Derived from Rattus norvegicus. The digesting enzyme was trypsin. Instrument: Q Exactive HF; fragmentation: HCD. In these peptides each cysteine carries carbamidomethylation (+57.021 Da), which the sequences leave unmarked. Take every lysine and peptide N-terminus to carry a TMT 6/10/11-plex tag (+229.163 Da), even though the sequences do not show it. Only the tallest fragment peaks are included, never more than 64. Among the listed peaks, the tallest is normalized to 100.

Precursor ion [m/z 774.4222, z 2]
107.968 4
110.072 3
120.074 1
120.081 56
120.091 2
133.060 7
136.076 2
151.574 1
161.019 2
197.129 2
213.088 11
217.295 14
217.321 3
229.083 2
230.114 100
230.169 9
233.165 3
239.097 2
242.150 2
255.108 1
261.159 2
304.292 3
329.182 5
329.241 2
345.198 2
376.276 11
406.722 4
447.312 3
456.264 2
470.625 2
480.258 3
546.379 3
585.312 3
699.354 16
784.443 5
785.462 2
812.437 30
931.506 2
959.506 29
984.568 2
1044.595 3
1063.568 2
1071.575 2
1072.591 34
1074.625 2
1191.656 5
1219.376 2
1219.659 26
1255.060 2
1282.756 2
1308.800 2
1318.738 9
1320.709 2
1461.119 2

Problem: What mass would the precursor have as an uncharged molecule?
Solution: The value is 1546.830 Da, the product of (m/z − 1.00728) and 2.

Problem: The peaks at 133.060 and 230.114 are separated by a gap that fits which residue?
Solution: The gap is 97.054, which matches proline (P), residue mass 97.053.

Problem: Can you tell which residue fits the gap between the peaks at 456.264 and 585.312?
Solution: The gap is 129.048, which matches glutamate (E), residue mass 129.043.

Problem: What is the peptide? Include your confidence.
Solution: PEENIFLFVPN
Conf.: 99%

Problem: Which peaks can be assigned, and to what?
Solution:
- y1, 133.060
- y2, 230.114
- y3, 329.182
- b2, 456.264
- b3, 585.312
- b4, 699.354
- b5, 812.437
- b6, 959.506
- b7, 1072.591
- b8, 1219.659
- b9, 1318.738
- y2-NH3, 213.088
- a5, 784.443
- a6, 931.506
- a7, 1044.595
- VP internal, 197.129
- IF-CO internal, 233.165
- IF internal, 261.159
- imm(F), 120.081
- whole tag, 230.169

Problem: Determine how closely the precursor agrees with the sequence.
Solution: With a calculated m/z of 774.4190, the error comes to +4.1 ppm.